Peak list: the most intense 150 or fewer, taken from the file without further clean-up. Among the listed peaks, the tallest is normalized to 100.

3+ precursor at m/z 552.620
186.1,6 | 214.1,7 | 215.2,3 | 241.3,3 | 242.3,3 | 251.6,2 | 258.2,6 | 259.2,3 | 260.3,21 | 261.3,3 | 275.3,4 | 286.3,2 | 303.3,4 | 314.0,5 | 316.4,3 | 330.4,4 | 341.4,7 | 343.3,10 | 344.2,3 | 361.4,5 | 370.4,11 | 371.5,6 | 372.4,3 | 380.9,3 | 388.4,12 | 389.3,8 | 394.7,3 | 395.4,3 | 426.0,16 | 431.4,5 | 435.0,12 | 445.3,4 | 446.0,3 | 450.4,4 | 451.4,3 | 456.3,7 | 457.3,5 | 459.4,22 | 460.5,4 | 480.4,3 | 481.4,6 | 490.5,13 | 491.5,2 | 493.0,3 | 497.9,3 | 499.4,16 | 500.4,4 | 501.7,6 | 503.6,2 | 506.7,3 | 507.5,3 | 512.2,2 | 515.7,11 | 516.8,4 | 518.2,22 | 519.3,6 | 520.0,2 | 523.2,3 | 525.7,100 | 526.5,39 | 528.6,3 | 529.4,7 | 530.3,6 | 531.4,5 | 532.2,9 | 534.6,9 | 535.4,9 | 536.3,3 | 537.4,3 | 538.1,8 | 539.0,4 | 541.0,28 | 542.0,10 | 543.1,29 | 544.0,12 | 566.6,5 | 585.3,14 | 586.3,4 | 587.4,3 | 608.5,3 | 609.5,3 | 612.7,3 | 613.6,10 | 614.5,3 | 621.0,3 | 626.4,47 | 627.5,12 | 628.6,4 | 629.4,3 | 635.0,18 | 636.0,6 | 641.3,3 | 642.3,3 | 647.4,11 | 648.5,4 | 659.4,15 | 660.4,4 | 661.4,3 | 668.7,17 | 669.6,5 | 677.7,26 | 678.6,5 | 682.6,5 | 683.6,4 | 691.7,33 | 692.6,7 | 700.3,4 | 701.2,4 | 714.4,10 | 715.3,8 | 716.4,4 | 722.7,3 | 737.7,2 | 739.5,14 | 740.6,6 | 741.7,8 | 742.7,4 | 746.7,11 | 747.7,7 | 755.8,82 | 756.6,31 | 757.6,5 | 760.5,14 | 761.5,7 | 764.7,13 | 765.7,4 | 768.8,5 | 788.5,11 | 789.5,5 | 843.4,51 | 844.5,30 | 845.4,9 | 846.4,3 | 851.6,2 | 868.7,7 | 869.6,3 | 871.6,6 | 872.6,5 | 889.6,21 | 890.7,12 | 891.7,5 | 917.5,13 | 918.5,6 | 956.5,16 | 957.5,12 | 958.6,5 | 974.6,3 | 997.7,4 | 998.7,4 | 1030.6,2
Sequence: C[Propionamide]KQVEEELTHLQK
Match probability: 90%
Lower-ranked matches: none found
Mods: propionamide on C1
Calculated monoisotopic mass: 1654.8349 Da
Matched intensity: 32%
Bonds covered: 10 of 12
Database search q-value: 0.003
Residues the ladder does not order: V4-E5, T9-H10
Ions assigned: 755.8 b12++, 626.4 y5, 691.7 b11++, 677.7 y11++, 459.4 b7++, 635.0 b10++, 499.4 y8++, 426.0 y7-H2O++, 659.4 b5, 739.5 y6, 917.5 b7, 490.5 y8-H2O++, 435.0 y7++, 388.4 y3, 627.5 y5 13C, 370.4 y6++ or y3-H2O, 515.7 b8++, 788.5 b6, 613.6 y10++, 741.7 y12++, 868.7 y7, 918.5 b7 13C, 740.6 y6 13C, 789.5 b6 13C, 431.4 b3, 997.7 y8, 303.3 b2, 660.4 b5 13C, 869.6 y7 13C, 1030.6 b8

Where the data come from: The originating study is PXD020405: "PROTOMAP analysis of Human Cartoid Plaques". This one is from Homo sapiens. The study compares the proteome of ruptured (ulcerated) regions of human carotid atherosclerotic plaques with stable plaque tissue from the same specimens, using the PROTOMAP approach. Recorded for this sample: material: carotid atherosclerotic plaque tissue; clinical group: carotid atherosclerosis; method: SDS-PAGE in-gel tryptic digest, label-free LC-MS/MS; fraction: gel band 14. The peptides come from proteins digested with trypsin. The fragmentation method was CID. Fragments were measured at unit resolution, so match them within 0.5 m/z.